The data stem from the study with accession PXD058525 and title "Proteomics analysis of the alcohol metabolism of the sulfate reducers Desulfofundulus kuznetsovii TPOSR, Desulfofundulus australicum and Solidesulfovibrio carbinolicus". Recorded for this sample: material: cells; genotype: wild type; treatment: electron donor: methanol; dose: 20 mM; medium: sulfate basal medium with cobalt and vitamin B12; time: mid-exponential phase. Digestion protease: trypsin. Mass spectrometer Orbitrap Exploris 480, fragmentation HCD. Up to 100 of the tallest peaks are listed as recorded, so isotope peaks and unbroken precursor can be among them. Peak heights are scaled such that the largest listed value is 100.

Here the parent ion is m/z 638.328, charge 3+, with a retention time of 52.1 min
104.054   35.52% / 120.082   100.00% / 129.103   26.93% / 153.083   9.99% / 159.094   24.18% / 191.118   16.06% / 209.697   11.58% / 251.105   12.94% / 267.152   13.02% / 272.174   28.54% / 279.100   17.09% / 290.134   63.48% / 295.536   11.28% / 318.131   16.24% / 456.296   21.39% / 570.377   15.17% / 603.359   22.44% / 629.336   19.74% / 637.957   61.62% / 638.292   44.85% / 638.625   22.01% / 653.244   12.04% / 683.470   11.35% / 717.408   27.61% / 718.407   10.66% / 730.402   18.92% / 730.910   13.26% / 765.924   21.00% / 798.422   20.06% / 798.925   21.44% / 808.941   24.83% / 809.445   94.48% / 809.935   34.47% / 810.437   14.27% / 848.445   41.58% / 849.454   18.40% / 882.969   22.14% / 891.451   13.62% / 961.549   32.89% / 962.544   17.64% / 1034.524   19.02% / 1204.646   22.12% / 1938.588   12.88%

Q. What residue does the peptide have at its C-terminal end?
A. The residue is arginine (R).

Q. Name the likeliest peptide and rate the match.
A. MWDYLDKLMNFALPR
Probability correct: 99%
Other possibilities: none in contention

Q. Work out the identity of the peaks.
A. 104.054 -> imm(M); 120.082 -> imm(F); 159.094 -> imm(W); 251.105 -> internal DY-28; 272.174 -> y2; 279.100 -> internal DY; 290.134 -> a2; 318.131 -> b2; 456.296 -> y4; 603.359 -> y5; 717.408 -> y6; 718.407 -> y6 isotope; 798.422 -> y13^2; 798.925 -> y13^2 isotope; 848.445 -> y7; 849.454 -> y7 isotope; 891.451 -> y14^2; 961.549 -> y8; 962.544 -> y8 isotope; 1204.646 -> y10

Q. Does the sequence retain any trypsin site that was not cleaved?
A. 1 (after K7).